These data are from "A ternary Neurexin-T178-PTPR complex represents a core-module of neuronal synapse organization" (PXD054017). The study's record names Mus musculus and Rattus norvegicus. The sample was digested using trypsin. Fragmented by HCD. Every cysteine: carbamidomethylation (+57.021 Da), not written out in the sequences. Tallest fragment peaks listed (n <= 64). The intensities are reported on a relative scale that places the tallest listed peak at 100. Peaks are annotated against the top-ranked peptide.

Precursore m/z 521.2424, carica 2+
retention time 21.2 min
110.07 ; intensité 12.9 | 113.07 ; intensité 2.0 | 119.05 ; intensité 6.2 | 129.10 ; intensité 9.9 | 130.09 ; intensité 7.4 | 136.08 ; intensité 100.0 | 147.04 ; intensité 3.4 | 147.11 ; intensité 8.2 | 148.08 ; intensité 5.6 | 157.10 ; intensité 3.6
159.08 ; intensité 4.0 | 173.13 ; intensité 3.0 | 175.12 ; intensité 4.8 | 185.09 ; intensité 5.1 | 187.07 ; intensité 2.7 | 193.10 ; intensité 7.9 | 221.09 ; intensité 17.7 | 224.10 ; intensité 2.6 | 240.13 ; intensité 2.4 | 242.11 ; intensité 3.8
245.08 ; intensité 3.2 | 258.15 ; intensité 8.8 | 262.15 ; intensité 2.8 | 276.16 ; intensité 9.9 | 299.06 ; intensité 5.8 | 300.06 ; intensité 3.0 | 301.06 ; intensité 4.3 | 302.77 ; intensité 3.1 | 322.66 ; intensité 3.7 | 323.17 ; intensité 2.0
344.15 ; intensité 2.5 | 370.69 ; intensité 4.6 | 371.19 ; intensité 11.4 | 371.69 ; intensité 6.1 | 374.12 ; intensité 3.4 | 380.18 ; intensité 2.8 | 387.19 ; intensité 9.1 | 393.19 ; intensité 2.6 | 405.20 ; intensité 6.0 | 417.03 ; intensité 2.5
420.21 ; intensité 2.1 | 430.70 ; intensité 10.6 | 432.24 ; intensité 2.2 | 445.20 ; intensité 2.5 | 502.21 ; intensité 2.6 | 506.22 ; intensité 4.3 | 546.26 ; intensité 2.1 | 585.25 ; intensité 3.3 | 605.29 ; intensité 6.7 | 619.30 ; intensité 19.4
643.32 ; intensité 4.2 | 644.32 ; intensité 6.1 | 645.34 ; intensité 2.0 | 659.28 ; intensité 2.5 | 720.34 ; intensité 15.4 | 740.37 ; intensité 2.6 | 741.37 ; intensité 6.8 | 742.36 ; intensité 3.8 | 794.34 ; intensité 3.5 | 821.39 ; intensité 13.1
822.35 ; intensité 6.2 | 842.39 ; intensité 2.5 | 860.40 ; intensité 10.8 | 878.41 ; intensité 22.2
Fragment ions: {"129.10": "y1-H2O", "130.09": "y1-NH3", "136.08": "immonium Y", "147.11": "y1", "159.08": "int. GT", "193.10": "a2", "221.09": "b2", "245.08": "int. DE", "258.15": "y2-H2O", "276.16": "y2", "344.15": "int. VDE", "374.12": "int. DEE", "387.19": "y3-H2O", "405.20": "y3", "430.70": "y8-H2O(2+)", "445.20": "int. TVDE", "502.21": "y4-H2O", "619.30": "y5", "720.34": "y6", "821.39": "y7", "860.40": "y8-H2O", "878.41": "y8"}
Best candidate: YGTTVDEEK
Confidence: 99%
Monoisotopic mass: 1040.4662 Da
Mass error: +3.9 ppm
Bond coverage: 7 of 8
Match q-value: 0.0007
Observed mass: 1040.470 Da
Stretches of unproven order: V5-D6